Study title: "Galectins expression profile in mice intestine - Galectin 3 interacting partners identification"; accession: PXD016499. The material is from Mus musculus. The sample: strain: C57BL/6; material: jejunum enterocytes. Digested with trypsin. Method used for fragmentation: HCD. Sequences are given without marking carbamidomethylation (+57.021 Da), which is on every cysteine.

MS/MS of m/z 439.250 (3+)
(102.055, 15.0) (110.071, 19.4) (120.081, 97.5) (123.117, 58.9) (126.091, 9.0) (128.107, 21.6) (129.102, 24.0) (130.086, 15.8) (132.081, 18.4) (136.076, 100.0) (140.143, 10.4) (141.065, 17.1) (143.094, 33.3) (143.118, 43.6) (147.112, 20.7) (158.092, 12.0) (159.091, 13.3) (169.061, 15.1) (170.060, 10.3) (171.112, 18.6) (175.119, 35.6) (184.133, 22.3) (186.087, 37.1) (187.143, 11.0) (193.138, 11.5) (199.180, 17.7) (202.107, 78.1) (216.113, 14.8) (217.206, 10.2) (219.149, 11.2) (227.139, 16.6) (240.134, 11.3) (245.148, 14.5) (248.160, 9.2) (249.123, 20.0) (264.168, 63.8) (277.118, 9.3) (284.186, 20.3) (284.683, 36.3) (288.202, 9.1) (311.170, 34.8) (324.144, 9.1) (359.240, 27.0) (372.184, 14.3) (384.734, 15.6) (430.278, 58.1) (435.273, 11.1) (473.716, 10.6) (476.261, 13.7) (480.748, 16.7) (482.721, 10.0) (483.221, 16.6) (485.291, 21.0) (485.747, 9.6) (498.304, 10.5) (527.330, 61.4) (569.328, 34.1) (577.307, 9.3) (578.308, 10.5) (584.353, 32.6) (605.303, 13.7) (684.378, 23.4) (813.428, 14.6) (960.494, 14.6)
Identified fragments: 175.12 -> y1 +R, 288.20 -> y2 +I, 359.24 -> y3 +A, 430.28 -> y4 +A, 527.33 -> y5 +P, 264.17 -> y5++, 584.35 -> y6 +G, 171.11 -> b1 +[Acetyl]-K, 569.33 -> b5, 158.09 -> y1-NH3, 143.12 -> a1, 240.13 -> int. PAA, 102.06 -> imm(E), 136.08 -> imm(Y)
Peptide candidates:
  [Acetyl]-KLGVEYGPAAIR (favoured)
Observed mass: 1314.728 Da